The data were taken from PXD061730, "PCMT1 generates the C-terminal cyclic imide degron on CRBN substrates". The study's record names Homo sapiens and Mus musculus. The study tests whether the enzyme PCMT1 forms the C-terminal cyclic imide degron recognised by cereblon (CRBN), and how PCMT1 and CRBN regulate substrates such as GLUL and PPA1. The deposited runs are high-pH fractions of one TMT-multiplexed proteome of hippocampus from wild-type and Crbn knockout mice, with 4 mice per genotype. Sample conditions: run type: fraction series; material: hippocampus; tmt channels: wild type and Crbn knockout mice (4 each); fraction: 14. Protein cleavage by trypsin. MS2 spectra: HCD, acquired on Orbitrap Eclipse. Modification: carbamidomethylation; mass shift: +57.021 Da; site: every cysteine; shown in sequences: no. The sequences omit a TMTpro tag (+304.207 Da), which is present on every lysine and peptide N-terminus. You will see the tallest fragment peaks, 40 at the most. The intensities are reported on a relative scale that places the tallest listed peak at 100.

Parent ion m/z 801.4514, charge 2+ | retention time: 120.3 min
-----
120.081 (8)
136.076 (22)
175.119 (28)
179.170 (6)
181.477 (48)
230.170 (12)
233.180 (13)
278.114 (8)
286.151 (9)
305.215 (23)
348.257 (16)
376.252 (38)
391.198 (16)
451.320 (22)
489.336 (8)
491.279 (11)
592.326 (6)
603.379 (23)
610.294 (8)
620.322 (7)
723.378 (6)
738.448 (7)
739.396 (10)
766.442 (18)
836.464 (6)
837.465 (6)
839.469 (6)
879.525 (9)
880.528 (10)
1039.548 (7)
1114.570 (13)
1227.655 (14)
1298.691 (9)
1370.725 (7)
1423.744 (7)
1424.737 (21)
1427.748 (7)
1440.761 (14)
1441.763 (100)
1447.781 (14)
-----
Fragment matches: 136.076 = imm. Y, 175.119 = y1, 286.151 = y2-NH3, 305.215 = cleaved tag, 348.257 = a1, 376.252 = b1, 391.198 = int(INY), 489.336 = b2, 603.379 = b3, 610.294 = y5, 723.378 = y6, 738.448 = a4, 766.442 = b4, 836.464 = y7, 837.465 = y7 isotope, 879.525 = b5, 880.528 = b5 isotope
Possible sequences: {"AINYLISGYQR": "99%"}
Mods: only the fixed ones | Mass error: -1.0 ppm | Cleavages seen: 7 of 10 | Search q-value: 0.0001 | Protein: Pregnancy zone protein (Pzp, Q61838) | Taxon: Mus musculus | Measured neutral mass: 1600.888 Da | Order taken from the database: S7-Q10